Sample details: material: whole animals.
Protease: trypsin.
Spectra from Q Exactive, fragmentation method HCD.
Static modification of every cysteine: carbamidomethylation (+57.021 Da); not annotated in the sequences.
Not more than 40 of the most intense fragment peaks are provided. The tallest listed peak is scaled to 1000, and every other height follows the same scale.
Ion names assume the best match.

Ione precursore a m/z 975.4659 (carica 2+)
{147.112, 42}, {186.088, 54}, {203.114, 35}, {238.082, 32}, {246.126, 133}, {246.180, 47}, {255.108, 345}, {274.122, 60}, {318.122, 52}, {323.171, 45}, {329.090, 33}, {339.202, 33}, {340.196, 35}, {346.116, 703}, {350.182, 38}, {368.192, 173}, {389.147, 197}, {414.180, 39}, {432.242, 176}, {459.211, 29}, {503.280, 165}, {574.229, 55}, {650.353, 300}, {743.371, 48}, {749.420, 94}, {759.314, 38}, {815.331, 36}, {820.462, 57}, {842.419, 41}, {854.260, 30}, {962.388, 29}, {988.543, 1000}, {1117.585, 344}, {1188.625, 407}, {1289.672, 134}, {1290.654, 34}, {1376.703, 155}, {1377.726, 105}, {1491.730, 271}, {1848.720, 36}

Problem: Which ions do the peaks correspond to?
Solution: y1 +K (147.112) | y2 +V (246.180) | y4 +GE (432.242) | y5 +A (503.280) | y6 +F (650.353) | y7 +V (749.420) | y8 +A (820.462) | y10 +PA (988.543) | y11 +E (1117.585) | y12 +A (1188.625) | y13 +T (1289.672) | y14 +S (1376.703) | y15 +D (1491.730) | b2 +AN (186.088) | b3 +C (346.116) | b5 +ID (574.229) | b9 (962.388) | b3-NH3 (329.090) | b8-H2O (815.331) | a3 (318.122) | internal CI-CO (246.126) | internal CI (274.122) | internal PAAV (339.202) | internal CID (389.147)

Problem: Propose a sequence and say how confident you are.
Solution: ANCIDSTAEPAAVFAGEVK (prob. 99%)

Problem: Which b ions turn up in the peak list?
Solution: b2, b3, b5 and b9.

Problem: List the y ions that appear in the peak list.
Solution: y1, y2, y4, y5, y6, y7, y8, y10, y11, y12, y13, y14 and y15.

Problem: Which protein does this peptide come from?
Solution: rRNA 2'-O-methyltransferase fibrillarin (TRIADDRAFT_64190, B3S5V8, Trichoplax adhaerens), residues 259 to 277.

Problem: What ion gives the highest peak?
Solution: The peak at m/z 988.543 is y10: the last 10 residues (PAAVFAGEVK), charge 1+.